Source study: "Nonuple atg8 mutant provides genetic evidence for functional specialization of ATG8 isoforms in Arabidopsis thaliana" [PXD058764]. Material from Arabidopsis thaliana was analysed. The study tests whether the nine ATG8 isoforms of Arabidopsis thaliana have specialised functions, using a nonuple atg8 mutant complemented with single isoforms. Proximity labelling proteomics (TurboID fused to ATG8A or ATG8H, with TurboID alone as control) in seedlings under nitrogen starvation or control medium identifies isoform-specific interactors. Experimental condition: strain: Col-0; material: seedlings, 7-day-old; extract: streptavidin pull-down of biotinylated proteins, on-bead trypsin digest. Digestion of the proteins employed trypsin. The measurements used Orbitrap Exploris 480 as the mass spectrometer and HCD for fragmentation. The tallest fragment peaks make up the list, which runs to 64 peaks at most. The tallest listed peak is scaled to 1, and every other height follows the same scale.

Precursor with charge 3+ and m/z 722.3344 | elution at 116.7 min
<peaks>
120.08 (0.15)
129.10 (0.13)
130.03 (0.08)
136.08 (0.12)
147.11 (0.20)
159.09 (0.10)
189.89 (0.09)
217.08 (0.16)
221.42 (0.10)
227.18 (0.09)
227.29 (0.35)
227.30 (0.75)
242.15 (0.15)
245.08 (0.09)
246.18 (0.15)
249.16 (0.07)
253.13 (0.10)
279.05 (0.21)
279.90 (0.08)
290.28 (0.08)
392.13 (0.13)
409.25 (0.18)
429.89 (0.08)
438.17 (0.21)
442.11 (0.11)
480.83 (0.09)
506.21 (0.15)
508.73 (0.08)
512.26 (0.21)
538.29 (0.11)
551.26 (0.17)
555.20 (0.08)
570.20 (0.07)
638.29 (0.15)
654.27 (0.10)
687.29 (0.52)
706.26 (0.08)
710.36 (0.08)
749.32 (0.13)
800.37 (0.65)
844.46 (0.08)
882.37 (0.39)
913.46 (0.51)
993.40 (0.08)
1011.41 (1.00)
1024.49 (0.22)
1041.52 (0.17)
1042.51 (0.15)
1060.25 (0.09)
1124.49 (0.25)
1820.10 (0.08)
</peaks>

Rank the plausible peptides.
  DGQHLSEDELQLLC[+45.9877]EYVK (high)

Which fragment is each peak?
129.10 (y1-H2O) | 136.08 (immonium Y) | 147.11 (y1) | 217.08 (internal SE) | 227.18 (internal LL) | 242.15 (internal LQ) | 245.08 (internal ED) | 246.18 (y2) | 279.05 (internal C[+45.9877]E) | 392.13 (internal LC[+45.9877]E) | 409.25 (y3) | 438.17 (b4) | 442.11 (internal C[+45.9877]EY) | 506.21 (b9^2+) | 512.26 (y8-H2O^2+) | 538.29 (y4) | 551.26 (b5) | 555.20 (internal LC[+45.9877]EY) | 638.29 (b6) | 687.29 (y5) | 749.32 (b7-H2O) | 800.37 (y6) | 882.37 (b8) | 913.46 (y7) | 993.40 (b9-H2O) | 1011.41 (b9) | 1024.49 (y8-NH3) | 1041.52 (y8) | 1124.49 (b10)

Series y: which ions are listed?
y1, y2, y3, y4, y5, y6, y7 and y8.

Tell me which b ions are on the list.
b4, b5, b6, b8, b9 and b10.

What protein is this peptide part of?
Phytochrome-associated serine/threonine-protein phosphatase 1 (FYPP1, Q9SX52), residues 12 to 29 (not unique: other genes encoding it, 1).